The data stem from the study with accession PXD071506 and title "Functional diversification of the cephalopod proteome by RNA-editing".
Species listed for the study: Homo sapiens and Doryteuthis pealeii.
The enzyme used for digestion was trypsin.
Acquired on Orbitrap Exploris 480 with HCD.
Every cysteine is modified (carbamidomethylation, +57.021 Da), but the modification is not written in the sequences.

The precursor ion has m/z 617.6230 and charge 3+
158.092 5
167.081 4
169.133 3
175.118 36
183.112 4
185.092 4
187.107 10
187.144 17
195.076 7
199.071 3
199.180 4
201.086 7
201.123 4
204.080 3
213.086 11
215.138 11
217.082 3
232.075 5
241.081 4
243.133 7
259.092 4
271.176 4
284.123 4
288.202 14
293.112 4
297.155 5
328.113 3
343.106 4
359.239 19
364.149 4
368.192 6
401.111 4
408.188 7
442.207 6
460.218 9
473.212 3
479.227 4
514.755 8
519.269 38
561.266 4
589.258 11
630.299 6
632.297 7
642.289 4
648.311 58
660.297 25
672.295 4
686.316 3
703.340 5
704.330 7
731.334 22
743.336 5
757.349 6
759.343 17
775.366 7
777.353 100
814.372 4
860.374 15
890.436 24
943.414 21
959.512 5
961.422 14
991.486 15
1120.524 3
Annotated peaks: 175.12 (y1), 288.20 (y2), 359.24 (y3), 519.27 (y4), 648.31 (y5), 777.35 (y6), 890.44 (y7), 991.49 (y8), 1120.52 (y9), 297.16 (b3), 460.22 (b4), 589.26 (b5), 660.30 (b6), 731.33 (b7), 860.37 (b8), 961.42 (b9), 158.09 (y1-17), 271.18 (y2-17), 630.30 (y5-18), 759.34 (y6-18), 442.21 (b4-18), 642.29 (b6-18), 943.41 (b9-18), 561.27 (a5), 632.30 (a6), 703.34 (a7), 187.14 (internal-TL-28), 201.09 (internal-EA), 204.08 (internal-CA-28), 215.14 (internal-TL), 232.08 (internal-CA), 241.08 (internal-EE-18), 243.13 (internal-LE), 259.09 (internal-EE), 293.11 (internal-YE), 364.15 (internal-YEA)
Leading candidate: [-17.0265]-QGKYEAAETLEECALR
P(correct): 99%
Modifications: cyclisation to pyroglutamate on the N-terminus
Monoisotopic mass: 1849.8516 Da
Error: -2.4 ppm
Share of listed intensity explained: 80%
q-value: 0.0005
Neutral mass: 1849.847 Da
Order not fixed by the main ion series: Q1-K3